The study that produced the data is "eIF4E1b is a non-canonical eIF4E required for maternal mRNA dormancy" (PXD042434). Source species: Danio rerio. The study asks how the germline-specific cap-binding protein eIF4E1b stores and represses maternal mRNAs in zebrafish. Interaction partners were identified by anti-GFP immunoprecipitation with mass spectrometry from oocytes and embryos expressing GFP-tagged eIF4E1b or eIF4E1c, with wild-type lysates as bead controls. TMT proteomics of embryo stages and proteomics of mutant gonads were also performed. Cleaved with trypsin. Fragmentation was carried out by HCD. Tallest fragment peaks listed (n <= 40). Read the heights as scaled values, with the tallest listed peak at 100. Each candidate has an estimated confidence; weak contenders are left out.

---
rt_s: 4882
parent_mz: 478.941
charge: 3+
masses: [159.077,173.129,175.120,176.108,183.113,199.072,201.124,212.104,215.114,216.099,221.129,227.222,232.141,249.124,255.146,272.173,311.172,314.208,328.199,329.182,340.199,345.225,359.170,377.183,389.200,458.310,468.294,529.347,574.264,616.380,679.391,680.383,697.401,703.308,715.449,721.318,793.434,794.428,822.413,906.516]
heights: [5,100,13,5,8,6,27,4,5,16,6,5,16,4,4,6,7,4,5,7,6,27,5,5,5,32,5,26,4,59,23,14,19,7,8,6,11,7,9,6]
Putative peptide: SILSQINPNLT(-h2o)PR
Conf.: highly likely, 85%
Theoretical neutral mass: 1433.7991 Da; Bonds covered: 8 of 12; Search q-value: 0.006; Measured neutral mass: 1433.801 Da; Order taken from the database: S1-I2, S4-Q5, P8-N9, L10-T11
Marked peaks: y1 +R (175.12) | y2 +P (272.17) | y4 +LT(-h2o) (468.29) | y6 +PN (679.39) | y6++ (340.20) | y7 +N (793.43) | y8 +I (906.52) | b2 +SI (201.12) | b3 +L (314.21) | y2-NH3 (255.15) | b2-H2O (183.11) | a2 (173.13) | internal NLT(-h2o) (311.17) | internal LSQ (329.18)